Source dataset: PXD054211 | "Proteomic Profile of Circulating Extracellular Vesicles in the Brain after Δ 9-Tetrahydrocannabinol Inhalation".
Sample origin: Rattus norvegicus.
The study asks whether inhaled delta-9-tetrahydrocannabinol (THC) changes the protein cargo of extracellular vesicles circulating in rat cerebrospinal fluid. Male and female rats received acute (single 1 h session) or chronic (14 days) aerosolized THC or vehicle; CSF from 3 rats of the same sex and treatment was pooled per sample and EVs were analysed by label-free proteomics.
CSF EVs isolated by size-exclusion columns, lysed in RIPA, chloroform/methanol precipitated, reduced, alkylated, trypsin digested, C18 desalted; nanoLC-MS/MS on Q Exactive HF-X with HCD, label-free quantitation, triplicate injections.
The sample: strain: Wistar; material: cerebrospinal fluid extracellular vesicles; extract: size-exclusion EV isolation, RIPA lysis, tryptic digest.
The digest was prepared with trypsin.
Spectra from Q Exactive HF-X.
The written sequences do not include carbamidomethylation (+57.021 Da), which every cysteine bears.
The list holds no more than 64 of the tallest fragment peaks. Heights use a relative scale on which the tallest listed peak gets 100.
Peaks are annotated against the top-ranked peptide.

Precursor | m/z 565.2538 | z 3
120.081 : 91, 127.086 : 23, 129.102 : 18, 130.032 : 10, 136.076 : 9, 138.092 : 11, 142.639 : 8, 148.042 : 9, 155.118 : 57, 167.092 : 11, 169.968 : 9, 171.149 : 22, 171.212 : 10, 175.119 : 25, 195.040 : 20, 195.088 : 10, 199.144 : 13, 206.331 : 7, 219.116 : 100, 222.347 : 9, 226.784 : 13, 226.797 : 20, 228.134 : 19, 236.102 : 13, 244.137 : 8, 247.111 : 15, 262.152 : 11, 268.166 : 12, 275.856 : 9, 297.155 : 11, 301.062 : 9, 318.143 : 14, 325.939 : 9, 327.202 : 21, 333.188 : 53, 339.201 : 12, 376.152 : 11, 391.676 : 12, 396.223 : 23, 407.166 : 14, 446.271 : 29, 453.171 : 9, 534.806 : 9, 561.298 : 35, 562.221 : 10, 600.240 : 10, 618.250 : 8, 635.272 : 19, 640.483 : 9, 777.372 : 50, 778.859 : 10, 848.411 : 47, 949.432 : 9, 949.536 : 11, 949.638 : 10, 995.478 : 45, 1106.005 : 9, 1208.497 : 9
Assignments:
- a2, 219.116
- imm F, 120.081
- y3, 333.188
- y7, 777.372
- y8, 848.411
- y9, 995.478
- y5, 561.298
- y4, 446.271
- y1, 175.119
- b2, 247.111
- int. GH-CO, 167.092
- b3, 376.152
- y2, 262.152
- b5, 562.221
- int. GH, 195.088
- int. EEGH, 453.171
- y2-H2O, 244.137
Peptide call: M(ox)VEEGHFASEDIASR
Match probability: 0.99
Mods: oxidation on M1
Molecular formula: C70H108N20O27S
Matched intensity: 50%
Source protein: Spectrin alpha chain, erythrocytic 1 (Spta1, D4A678)
Location: 857-871
Taxon: Rattus norvegicus
Order taken from the database: M1-V2, E4-G5, S9-E10